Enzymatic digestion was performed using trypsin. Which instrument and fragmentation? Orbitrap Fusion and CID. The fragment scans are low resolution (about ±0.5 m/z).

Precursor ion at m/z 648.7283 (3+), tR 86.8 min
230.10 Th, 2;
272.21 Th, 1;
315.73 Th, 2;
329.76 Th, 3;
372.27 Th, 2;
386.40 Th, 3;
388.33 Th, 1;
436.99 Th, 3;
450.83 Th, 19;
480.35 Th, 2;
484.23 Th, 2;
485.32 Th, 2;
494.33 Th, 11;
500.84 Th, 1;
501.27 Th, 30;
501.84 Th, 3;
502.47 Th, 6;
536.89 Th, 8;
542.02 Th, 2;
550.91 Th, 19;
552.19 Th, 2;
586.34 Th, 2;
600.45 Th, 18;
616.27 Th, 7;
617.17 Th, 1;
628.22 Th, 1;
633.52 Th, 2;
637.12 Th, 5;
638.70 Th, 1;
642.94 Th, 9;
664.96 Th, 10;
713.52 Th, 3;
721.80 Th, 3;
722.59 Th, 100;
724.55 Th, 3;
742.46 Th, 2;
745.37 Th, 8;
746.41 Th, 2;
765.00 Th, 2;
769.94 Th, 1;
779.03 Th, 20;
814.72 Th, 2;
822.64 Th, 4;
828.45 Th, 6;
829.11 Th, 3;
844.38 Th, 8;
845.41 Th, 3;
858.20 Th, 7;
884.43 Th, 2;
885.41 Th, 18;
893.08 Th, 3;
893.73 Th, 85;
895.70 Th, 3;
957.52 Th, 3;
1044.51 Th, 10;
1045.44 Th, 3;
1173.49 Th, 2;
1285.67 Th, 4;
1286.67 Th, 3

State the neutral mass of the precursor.
1943.163 Da, found by subtracting 1.00728 from the m/z and multiplying the difference by 3.

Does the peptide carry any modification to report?
Yes, modified as follows: a TMT 6/10/11-plex tag on the N-terminus and a TMT 6/10/11-plex tag on K2.

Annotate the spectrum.
y4 501.27; y5 +D 616.27; y6 +E 745.37; y7 +V 844.38; y8 +L 957.52; y9 +S 1044.51; y10 +E 1173.49; y12^2 +K[TMT6plex]L 822.64; b2^2 +[TMT6plex]-AK[TMT6plex] 329.76; b3^2 +L 386.40; b4^2 +E 450.83; b5^2 +S 494.33; b6^2 +L 550.91; b7^2 +V 600.45; b8^2 +E 664.96; b9^2 +D 722.59; b10^2 +L 779.03; b11^2 +V 828.45; b12^2 +N 885.41; y4-NH3 484.23; b9-H2O^2 713.52; precursor-H2O^3 642.94; y5 13C 617.17; y6 13C 746.41; y7 13C 845.41; y9 13C 1045.44

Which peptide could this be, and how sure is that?
[TMT6plex]-AK[TMT6plex]LESLVEDLVNR
Posterior probability: 99%
Not ruled out: -

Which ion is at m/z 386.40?
m/z 386.40 is identified as b3^2, representing the first 3 residues (AKL), charge 2+.

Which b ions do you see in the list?
b2, b3, b4, b5, b6, b7, b8, b9, b10, b11 and b12.

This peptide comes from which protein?
Chaperone protein DnaK (dnaK, P0A6Z0), residues 303 to 315.

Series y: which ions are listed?
y4, y5, y6, y7, y8, y9, y10 and y12.